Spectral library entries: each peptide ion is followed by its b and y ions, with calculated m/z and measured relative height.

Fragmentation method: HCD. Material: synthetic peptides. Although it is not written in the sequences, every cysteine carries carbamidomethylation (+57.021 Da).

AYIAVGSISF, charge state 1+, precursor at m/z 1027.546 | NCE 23
235.1077	4	b2
253.1183	4	y2
348.1918	19	b3
419.2289	70	b4
453.2344	2	y4
510.2558	11	y5
518.2973	100	b5
575.3188	55	b6
609.3243	58	y6
662.3508	91	b7
680.3614	36	y7
775.4349	62	b8
793.4454	9	y8
862.4669	45	b9

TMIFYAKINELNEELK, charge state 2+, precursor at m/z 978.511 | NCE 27
147.1128	25	y1
233.0954	100	b2
260.1969	44	y2
346.1795	81	b3
389.2395	6	y3
493.2479	31	b4
632.3250	19	y5
650.8590	19	y11++
656.3112	19	b5
727.3484	25	b6
732.3907	25	y12++
745.4091	19	y6
805.9249	56	y13++
862.4669	44	y14++
874.4517	12	y7
927.9871	12	y15++
968.5274	38	b8
988.4946	81	y8
1082.5703	12	b9
1101.5786	69	y9
1211.6129	12	b10
1229.6736	75	y10
1300.7107	69	y11
1324.6970	12	b11
1463.7740	44	y12
1610.8424	38	y13
1696.8251	12	b14

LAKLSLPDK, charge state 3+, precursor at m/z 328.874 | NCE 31
147.1128	34	y1
180.0999	21	y3++
185.1284	7	b2
262.1397	47	y2
313.2234	7	b3
359.1925	100	y3
400.7475	6	y7++
426.3075	4	b4
472.2766	6	y4
513.3395	16	b5
559.3086	13	y5
672.3926	20	y6

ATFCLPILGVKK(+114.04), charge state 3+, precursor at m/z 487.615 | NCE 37
173.0921	16	b2
244.6632	2	y3++
261.1557	7	y1
320.1605	4	b3
389.2507	80	y2
434.7844	9	y7++
480.1911	12	b4
488.3191	35	y3
545.3406	100	y4
593.2752	19	b5
658.4246	77	y5
690.3279	13	b6
771.5087	9	y6
803.4120	6	b7
868.5615	39	y7
981.6455	5	y8

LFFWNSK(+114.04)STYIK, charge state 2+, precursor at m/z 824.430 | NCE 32
147.1128	25	y1
260.1969	17	y2
261.1598	96	b2
408.2282	22	b3
423.2602	11	y3
524.3079	13	y4
527.7800	4	y8++
594.3075	8	b4
611.3399	30	y5
620.8196	9	y9++
694.3539	14	y10++
708.3504	5	b5
795.3824	9	b6
853.4778	15	y6
940.5098	54	y7
1037.5204	16	b7
1054.5527	100	y8
1240.6321	61	y9
1387.7004	41	y10

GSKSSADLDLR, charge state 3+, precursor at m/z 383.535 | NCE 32
145.0608	3	b2
175.1190	21	y1
258.6606	1	y4++
273.1557	2	b3
288.2030	100	y2
360.1878	4	b4
403.2299	51	y3
447.2198	5	b5
516.3140	13	y4
518.2569	5	b6
631.3409	12	y5
633.2839	12	b7
876.4421	2	y8

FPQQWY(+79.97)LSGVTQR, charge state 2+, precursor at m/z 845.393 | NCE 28
175.1190	9	y1
245.1284	24	b2
373.1870	27	b3
404.2252	40	y3
501.2456	41	b4
560.3151	28	y5
647.3471	50	y6
723.3323	8	y11++
760.4312	45	y7
771.8586	100	y12++
1003.4608	63	y8
1043.4386	11	b7
1189.5402	86	y9
1286.5605	12	b10